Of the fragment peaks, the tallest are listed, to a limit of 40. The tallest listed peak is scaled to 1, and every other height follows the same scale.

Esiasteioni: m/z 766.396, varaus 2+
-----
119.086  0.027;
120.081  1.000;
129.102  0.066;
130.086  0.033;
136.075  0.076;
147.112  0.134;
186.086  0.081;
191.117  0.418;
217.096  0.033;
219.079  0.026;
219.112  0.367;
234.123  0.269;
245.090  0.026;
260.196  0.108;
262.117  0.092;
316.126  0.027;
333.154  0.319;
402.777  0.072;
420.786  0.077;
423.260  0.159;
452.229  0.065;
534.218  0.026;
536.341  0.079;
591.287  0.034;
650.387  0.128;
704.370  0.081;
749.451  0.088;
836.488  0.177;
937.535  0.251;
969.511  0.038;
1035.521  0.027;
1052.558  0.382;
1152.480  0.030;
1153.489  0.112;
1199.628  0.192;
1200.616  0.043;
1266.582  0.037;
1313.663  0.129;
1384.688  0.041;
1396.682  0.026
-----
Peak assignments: 147.112 is y1, 260.196 is y2, 423.260 is y3, 536.341 is y4, 650.387 is y5, 749.451 is y6, 836.488 is y7, 937.535 is y8, 1052.558 is y9, 1199.628 is y10, 1313.663 is y11, 1384.688 is y12, 219.112 is b2, 333.154 is b3, 129.102 is y1-H2O, 130.086 is y1-NH3, 1035.521 is y9-NH3, 316.126 is b3-NH3, 191.117 is a2, 186.086 is internal AN, 234.123 is internal NF-CO, 262.117 is internal NF, 120.081 is imm F, 136.075 is imm Y
Candidates, best first:
1) FANFDTSVNLYLK [0.99]
Modifications: none
Calculated mass: 1530.7718 Da
Backbone bonds with an ion: 12 of 12
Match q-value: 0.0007
Species: Saccharomyces cerevisiae

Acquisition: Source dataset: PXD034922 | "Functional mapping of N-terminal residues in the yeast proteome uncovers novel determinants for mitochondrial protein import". Sample source (organism): Saccharomyces cerevisiae. Sample details: strain: BY4741; material: cells; genotype: NAT3-protein A tagged; treatment: bait Nat3p (NatB); extract: IgG affinity purification of translating ribosomes (sel-TRAP). Proteins were cut into peptides with trypsin. Tandem mass spectra were obtained on Q Exactive by means of HCD fragmentation.